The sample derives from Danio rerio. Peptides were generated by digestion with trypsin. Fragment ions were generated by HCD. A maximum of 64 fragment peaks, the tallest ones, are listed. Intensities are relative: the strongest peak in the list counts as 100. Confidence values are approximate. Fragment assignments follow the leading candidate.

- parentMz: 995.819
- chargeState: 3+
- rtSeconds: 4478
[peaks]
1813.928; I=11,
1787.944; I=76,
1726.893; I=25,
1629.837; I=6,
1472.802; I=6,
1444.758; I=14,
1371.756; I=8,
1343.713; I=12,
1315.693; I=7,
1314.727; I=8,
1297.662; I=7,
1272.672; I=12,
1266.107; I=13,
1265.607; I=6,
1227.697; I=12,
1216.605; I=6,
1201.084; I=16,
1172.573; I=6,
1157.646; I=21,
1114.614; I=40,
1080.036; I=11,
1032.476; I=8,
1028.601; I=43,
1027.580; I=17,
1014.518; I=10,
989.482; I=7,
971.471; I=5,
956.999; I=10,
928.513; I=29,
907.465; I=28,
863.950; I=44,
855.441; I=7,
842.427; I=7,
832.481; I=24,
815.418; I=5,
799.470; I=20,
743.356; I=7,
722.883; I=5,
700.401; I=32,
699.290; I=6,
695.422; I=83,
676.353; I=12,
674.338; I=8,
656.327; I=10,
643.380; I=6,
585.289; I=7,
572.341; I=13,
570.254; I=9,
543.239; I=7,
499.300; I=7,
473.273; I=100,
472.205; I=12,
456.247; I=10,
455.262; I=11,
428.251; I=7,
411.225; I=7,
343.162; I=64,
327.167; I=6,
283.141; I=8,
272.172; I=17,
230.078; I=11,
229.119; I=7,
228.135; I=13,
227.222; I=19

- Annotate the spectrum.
  b2+ = 228.14, int(DL) = 229.12, int(ND) = 230.08, y2+ = 272.17, int(PGQ) = 283.14, b3+ = 343.16, a4+ = 428.25, b4+ = 456.25, int(NDLE) = 472.21, y4+ = 499.30, int(PGQTAD) = 570.25, b5+ = 585.29, y6+ = 695.42, y13++ = 722.88, y15++ = 815.42, y7+ = 832.48, y16-NH3++ = 855.44, y16++ = 863.95, y17++ = 907.47, y18++ = 957.00, y19++ = 1014.52, y9+ = 1028.60, y20++ = 1080.04, y10+ = 1157.65, y22++ = 1172.57, y23++ = 1201.08, y24++ = 1265.61, y24++ iso1 = 1266.11, y11+ = 1272.67, y12+ = 1343.71, y13+ = 1444.76, y15+ = 1629.84, y16+ = 1726.89, y17+ = 1813.93

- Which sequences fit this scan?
  INDLEGGQMDVSPGQTADEPVHPVNIPR
Match confidence: firm, 99%

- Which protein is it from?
  Unconventional myosin-Va (myo5aa, A0AB32TCA0), residues 1478 to 1505.

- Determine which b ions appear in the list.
  b2, b3, b4 and b5.

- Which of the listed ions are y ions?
  y2, y4, y6, y7, y9, y10, y11, y12, y13, y15, y16, y17, y18, y19, y20, y22, y23 and y24.